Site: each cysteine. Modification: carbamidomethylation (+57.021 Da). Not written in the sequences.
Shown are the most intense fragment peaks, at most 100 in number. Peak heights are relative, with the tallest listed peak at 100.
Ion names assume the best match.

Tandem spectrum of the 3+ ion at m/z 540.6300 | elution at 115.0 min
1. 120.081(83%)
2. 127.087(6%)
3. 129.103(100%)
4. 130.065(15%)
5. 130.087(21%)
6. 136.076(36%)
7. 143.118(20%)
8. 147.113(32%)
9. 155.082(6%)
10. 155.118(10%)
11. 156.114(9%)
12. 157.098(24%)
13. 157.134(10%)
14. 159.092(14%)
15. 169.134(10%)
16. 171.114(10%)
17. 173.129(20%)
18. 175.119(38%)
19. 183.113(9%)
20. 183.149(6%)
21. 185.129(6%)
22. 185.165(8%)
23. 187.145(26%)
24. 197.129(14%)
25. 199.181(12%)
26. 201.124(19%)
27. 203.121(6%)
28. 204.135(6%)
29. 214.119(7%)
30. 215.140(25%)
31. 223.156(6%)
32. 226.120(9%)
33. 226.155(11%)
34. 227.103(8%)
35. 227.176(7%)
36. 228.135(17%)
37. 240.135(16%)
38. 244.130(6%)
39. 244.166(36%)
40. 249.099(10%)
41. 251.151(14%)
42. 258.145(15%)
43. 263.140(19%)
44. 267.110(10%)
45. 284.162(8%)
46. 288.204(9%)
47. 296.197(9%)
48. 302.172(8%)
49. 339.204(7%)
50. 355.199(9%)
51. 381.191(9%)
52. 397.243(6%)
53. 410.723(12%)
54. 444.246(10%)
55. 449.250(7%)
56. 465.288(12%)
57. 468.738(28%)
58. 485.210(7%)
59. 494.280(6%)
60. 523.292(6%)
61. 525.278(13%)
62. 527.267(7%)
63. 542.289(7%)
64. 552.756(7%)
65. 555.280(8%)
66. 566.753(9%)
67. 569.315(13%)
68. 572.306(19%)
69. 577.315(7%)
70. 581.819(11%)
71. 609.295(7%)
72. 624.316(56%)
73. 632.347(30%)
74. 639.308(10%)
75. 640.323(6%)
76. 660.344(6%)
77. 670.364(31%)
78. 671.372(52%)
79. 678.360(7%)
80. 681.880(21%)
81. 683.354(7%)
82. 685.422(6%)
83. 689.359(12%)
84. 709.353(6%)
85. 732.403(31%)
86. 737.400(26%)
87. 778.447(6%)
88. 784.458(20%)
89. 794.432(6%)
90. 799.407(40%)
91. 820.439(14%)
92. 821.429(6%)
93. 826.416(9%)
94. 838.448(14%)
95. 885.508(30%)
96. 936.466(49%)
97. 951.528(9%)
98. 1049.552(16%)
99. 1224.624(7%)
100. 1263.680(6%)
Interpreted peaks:
a1	129.103
b1	157.098
y1	175.119
b2-H2O	240.135
b2	258.145
internal TVT-H2O	284.162
y2	288.204
internal TVT	302.172
b3-H2O	339.204
y8^2	468.738
y4-H2O	494.280
y9^2	525.278
y5	569.315
y10^2	581.819
y11^2	632.347
y6	670.364
y12^2	681.880
y13^2	732.403
y7	799.407
y8	936.466
y9	1049.552
y11	1263.680
Leading candidate: [Carbamyl]-ITVTLLHETGSHIR
Confidence: strong
Modified residues: carbamylation on the N-terminus
Elemental formula: C70H118N22O22
Intensity explained: 33%
Protein: Kinesin-like protein KIF1A (KIF1A, Q12756)
Location: 1177-1190
Protein's organism: Homo sapiens
Precursor neutral mass: 1618.868 Da
Order taken from the database: G10-H12

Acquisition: Taxon: Homo sapiens. Conditions of this sample: run type: fraction series; strain: HEK293; material: cells; dose: 250 µg peptide; fraction: 05. The digesting enzyme was trypsin. Precursors were fragmented using HCD.